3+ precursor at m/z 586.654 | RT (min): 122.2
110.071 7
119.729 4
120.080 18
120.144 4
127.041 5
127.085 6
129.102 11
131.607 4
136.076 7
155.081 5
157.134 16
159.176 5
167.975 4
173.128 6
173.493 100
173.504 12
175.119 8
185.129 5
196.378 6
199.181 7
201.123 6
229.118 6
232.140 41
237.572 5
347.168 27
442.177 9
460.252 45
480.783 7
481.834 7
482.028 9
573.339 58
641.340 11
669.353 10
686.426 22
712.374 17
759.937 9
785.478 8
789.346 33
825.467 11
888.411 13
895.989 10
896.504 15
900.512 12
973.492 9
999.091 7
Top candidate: ALPGM(+15.99)GTTIDVILIN(+0.98)GR
Match confidence: 0.98
Also possible: none found
Theoretical neutral mass: 1756.9393 Da
Explained intensity: 37%
Bonds covered: 9 of 16
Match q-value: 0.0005
Measured neutral mass: 1756.940 Da
Marked peaks: 157.134 -> a2 | 175.119 -> y1 | 185.129 -> b2 | 232.140 -> y2 | 347.168 -> y3 | 460.252 -> y4 | 573.339 -> y5 | 686.426 -> y6 | 785.478 -> y7 | 900.512 -> y8

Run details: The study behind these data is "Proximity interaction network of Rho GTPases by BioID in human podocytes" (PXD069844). The sample is from Homo sapiens. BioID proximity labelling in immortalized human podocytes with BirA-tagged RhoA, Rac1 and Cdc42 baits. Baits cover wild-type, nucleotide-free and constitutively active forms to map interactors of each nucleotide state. The sample: material: immortalized podocytes, streptavidin pulldown. Proteolysis was carried out with trypsin. Instrument = Orbitrap Fusion.